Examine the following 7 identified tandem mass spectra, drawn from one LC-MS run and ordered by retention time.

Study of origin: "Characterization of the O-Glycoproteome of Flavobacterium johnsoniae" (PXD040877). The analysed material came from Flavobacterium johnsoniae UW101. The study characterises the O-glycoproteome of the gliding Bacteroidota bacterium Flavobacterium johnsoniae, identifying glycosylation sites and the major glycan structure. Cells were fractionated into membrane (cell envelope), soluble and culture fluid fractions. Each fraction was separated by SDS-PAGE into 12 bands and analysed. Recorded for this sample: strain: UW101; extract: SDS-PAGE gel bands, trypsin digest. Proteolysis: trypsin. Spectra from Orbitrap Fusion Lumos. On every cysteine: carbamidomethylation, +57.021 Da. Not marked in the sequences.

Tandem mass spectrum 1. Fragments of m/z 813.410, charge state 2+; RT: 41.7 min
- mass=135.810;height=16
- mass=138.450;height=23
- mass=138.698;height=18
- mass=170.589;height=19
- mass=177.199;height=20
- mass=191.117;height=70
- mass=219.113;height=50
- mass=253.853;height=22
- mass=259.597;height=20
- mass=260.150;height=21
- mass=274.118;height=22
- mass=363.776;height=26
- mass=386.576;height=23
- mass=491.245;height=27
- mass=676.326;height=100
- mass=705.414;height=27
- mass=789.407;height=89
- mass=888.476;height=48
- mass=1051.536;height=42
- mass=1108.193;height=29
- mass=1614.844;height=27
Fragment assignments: 491.245: y4; 676.326: y6; 789.407: y7; 888.476: y8; 1051.536: y9; 219.113: b2; 191.117: a2
Call: AFLDQYVIGQDQTK
Confidence: high
Formula: C73H112N18O24
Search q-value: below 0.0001
Source protein: ATP-dependent Clp protease ATP-binding subunit ClpX (clpX, A5FJ88)
Position in protein: 67-80

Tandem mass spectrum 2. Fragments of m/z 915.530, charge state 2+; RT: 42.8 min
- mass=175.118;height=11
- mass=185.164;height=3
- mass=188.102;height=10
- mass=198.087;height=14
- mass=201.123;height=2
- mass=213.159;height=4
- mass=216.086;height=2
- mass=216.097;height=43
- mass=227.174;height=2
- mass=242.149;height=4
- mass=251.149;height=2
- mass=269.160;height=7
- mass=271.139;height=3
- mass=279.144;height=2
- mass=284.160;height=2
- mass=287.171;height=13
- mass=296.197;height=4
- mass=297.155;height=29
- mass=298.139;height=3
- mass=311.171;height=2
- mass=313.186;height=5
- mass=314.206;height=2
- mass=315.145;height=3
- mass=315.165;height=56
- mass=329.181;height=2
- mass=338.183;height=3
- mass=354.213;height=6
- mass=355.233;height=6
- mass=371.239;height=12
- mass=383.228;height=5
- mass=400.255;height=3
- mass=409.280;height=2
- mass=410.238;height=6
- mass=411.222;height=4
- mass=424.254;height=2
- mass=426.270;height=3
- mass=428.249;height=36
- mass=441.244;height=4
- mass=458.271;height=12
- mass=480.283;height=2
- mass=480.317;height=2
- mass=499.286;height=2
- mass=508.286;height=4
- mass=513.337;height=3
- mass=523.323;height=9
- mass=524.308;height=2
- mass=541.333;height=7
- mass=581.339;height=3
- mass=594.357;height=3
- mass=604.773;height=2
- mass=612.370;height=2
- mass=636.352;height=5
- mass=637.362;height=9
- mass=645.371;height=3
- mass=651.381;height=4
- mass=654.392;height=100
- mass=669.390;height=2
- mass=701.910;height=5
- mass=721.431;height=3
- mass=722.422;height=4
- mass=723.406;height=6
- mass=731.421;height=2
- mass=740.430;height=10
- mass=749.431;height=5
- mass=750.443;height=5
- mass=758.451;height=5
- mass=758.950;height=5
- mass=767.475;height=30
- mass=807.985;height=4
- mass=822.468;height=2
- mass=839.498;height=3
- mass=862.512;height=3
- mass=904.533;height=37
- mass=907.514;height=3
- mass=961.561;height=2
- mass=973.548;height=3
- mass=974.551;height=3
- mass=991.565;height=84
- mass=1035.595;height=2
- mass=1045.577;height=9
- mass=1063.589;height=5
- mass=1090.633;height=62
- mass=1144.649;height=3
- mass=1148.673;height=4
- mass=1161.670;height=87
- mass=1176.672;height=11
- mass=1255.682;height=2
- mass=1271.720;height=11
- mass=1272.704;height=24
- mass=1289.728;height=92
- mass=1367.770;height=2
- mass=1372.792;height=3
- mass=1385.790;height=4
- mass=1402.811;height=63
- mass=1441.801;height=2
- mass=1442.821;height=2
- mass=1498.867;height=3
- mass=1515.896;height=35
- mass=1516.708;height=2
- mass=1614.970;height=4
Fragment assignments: 175.118: y1; 371.239: y3; 458.271: y4; 654.392: y6; 767.475: y7; 904.533: y8; 991.565: y9; 1090.633: y10; 1161.670: y11; 581.339: y11 2+; 1289.728: y12; 645.371: y12 2+; 1402.811: y13; 701.910: y13 2+; 1515.896: y14; 758.451: y14 2+; 1614.970: y15; 807.985: y15 2+; 216.097: b2; 315.165: b3; 428.249: b4; 541.333: b5; 669.390: b6; 740.430: b7; 839.498: b8; 1063.589: b10; 1176.672: b11; 637.362: b12 2+; 1372.792: b13; 354.213: y3-NH3; 441.244: y4-NH3; 750.443: y7-NH3; 973.548: y9-H2O; 1144.649: y11-NH3; 1271.720: y12-H2O; 1272.704: y12-NH3; 1385.790: y13-NH3; 1498.867: y14-NH3; 198.087: b2-H2O; 297.155: b3-H2O; 298.139: b3-NH3; 410.238: b4-H2O; 411.222: b4-NH3; 523.323: b5-H2O; 524.308: b5-NH3; 651.381: b6-H2O; 722.422: b7-H2O; 723.406: b7-NH3; 822.468: b8-NH3; 1045.577: b10-H2O; 1441.801: b14-H2O; 188.102: a2; 287.171: a3; 400.255: a4; 513.337: a5; 1035.595: a10; 1148.673: a11; 185.164: internal-VL-CO; 201.123: internal-TV; 213.159: internal-VL; 227.174: internal-LL; 242.149: internal-LQ; 251.149: internal-HL; 284.160: internal-PVS; 296.197: internal-TVL-H2O; 313.186: internal-LQA; 314.206: internal-TVL; 338.183: internal-SHL; 355.233: internal-LLQ; 383.228: internal-VSPV; 426.270: internal-LLQA; 480.283: internal-PVSPV; 758.950: y14 2+ M+1
Call: NTVLLQAVSHLPVSPVR
Confidence: very high
Formula: C82H140N24O23
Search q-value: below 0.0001
Source protein: SusC-like TonB-dependent receptor (Fjoh_3127, A5FF77)
Position in protein: 366-382

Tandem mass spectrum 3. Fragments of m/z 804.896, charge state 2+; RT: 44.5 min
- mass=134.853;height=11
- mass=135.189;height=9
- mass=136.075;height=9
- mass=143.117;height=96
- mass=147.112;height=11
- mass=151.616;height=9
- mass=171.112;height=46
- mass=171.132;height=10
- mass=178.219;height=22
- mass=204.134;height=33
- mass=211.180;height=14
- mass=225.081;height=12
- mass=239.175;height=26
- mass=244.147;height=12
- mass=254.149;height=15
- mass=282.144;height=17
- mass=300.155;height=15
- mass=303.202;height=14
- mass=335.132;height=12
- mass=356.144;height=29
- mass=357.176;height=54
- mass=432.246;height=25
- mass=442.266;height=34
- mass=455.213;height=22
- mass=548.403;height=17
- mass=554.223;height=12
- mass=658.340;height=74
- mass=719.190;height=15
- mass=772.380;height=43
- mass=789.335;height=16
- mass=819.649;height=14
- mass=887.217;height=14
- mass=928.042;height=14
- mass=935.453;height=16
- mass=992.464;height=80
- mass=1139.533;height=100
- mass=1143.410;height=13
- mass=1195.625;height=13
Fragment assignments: 147.112: y1; 204.134: y2; 303.202: y3; 432.246: y4; 658.340: y6; 772.380: y7; 935.453: y8; 992.464: y9; 1139.533: y10; 171.112: b2; 300.155: b3; 357.176: b4; 282.144: b3-H2O; 143.117: a2; 335.132: internal-GYN; 356.144: internal-PEE; 455.213: internal-PEEV; 136.075: Imm-Y
Call: GIEGIFGYNPEEVGK
Confidence: very high
Formula: C73H109N17O24
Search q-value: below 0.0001
Source protein: histidine kinase (Fjoh_4936, A5FA33)
Position in protein: 113-127

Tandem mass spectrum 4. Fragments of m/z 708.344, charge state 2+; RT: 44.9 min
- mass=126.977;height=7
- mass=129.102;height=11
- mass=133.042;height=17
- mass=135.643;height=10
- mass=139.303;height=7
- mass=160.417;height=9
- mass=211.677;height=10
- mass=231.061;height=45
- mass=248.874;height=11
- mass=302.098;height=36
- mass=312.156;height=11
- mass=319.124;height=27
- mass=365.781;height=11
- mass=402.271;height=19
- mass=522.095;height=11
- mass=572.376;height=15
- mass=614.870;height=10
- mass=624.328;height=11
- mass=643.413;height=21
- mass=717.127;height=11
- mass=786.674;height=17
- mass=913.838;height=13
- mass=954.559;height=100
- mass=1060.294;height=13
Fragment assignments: 402.271: y4; 572.376: y6; 643.413: y7; 954.559: y10; 231.061: b2; 302.098: b3; 129.102: y1-H2O; 312.156: internal-PDV; 133.042: Imm-C(cam)
Call: DDACPDVAGLAALK
Confidence: high
Formula: C59H98N16O22S
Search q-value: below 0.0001
Source protein: OmpA/MotB domain protein (Fjoh_0697, A5FM39)
Position in protein: 284-297

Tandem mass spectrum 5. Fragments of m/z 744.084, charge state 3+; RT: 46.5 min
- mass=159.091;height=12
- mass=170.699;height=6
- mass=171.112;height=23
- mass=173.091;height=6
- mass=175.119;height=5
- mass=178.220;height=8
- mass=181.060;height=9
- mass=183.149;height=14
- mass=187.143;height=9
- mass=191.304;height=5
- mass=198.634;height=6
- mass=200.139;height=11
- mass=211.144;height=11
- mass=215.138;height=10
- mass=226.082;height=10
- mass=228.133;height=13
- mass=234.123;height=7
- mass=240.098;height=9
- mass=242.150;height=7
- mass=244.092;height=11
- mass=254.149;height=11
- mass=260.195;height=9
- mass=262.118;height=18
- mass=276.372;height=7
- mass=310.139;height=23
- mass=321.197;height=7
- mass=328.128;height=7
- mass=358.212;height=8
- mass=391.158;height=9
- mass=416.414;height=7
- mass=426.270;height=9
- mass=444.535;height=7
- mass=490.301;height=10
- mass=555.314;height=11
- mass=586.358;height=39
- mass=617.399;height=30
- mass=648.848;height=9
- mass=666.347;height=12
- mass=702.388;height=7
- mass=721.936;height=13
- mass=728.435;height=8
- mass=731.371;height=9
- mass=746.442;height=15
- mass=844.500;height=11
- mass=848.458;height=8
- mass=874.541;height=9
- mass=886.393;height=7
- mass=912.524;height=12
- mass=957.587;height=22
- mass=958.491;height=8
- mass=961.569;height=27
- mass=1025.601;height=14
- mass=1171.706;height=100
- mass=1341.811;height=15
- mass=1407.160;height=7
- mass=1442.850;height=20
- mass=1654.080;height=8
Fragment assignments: 260.195: y2; 617.399: y5; 746.442: y6; 874.541: y7; 961.569: y8; 1171.706: y10; 586.358: y10 2+; 1341.811: y12; 1442.850: y13; 721.936: y13 2+; 171.112: b2; 728.435: y6-H2O; 183.149: internal-IP-CO; 187.143: internal-IT-CO; 200.139: internal-NI-CO; 211.144: internal-IP; 215.138: internal-IT; 226.082: internal-EN-H2O; 228.133: internal-NI; 234.123: internal-NF-CO; 244.092: internal-EN; 262.118: internal-NF; 358.212: internal-PLF; 391.158: internal-ENF; 426.270: internal-PISK; 555.314: internal-PISKE
Call: AVENFNITGIPISKEPLFIK
Confidence: high
Formula: C105H168N24O29
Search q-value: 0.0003
Source protein: Aspartate ammonia-lyase (Fjoh_3403, A5FEE7)
Position in protein: 29-48

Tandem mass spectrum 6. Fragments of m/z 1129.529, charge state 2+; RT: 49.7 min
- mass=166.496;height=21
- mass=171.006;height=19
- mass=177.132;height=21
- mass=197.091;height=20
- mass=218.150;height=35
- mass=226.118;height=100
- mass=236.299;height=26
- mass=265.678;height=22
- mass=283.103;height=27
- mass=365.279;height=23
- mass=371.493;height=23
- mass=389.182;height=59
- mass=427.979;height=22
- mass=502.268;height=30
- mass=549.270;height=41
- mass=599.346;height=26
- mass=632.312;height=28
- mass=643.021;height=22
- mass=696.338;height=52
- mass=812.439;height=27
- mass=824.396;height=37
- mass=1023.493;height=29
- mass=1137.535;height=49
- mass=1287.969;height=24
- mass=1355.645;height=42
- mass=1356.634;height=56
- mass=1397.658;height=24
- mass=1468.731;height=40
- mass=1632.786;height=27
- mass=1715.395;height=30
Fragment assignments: 218.150: y2; 549.270: y5; 696.338: y6; 824.396: y7; 1023.493: y9; 1137.535: y10; 1355.645: y12; 1468.731: y13; 283.103: b3-H2O; 389.182: internal-PQY; 502.268: internal-PQYL
Call: EGNTPQYLFANAQQFMAEAK
Confidence: high
Formula: C100H148N26O32S
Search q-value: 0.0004
Source protein: Transporter, hydrophobe/amphiphile efflux-1 (HAE1) family (Fjoh_0907, A5FLI2)
Position in protein: 684-703

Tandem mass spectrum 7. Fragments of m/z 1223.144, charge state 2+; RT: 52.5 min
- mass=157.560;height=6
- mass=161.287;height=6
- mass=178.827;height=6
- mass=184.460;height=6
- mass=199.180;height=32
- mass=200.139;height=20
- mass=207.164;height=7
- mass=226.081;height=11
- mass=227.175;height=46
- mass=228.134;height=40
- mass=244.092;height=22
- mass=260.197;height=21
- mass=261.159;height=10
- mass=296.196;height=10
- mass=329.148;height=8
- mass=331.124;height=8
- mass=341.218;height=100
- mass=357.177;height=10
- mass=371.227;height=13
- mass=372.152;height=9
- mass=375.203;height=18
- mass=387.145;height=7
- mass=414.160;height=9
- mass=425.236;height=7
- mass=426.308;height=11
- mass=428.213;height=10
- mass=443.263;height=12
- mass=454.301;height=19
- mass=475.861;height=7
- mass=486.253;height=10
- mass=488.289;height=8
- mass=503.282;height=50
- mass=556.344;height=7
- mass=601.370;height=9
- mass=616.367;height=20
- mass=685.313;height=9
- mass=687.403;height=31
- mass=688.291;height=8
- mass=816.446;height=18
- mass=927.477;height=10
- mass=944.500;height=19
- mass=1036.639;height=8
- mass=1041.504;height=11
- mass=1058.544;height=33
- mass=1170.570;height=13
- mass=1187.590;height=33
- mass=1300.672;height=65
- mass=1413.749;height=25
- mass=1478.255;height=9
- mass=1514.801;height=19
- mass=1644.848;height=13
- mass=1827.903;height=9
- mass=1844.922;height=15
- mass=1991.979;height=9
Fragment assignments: 260.197: y2; 503.282: y4; 616.367: y5; 687.403: y6; 816.446: y7; 944.500: y8; 1058.544: y9; 1187.590: y10; 1300.672: y11; 1413.749: y12; 1514.801: y13; 1844.922: y16; 1991.979: y17; 227.175: b2; 341.218: b3; 454.301: b4; 601.370: b5; 371.227: y3-H2O; 486.253: y4-NH3; 927.477: y8-NH3; 1170.570: y10-NH3; 1827.903: y16-NH3; 199.180: a2; 426.308: a4; 200.139: internal-LN-CO; 226.081: internal-NE-H2O; 228.134: internal-LN; 244.092: internal-NE; 261.159: internal-LF; 329.148: internal-QEA; 331.124: internal-SNE; 357.177: internal-LEN; 372.152: internal-ENQ; 375.203: internal-NLF; 428.213: internal-EAIN; 488.289: internal-LNLF
Call: LLNLFSNETILENQEAINELK
Confidence: very high
Formula: C108H177N27O37
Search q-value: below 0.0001
Source protein: DNA mismatch repair protein MutS domain protein (Fjoh_2709, A5FGE2)
Position in protein: 145-165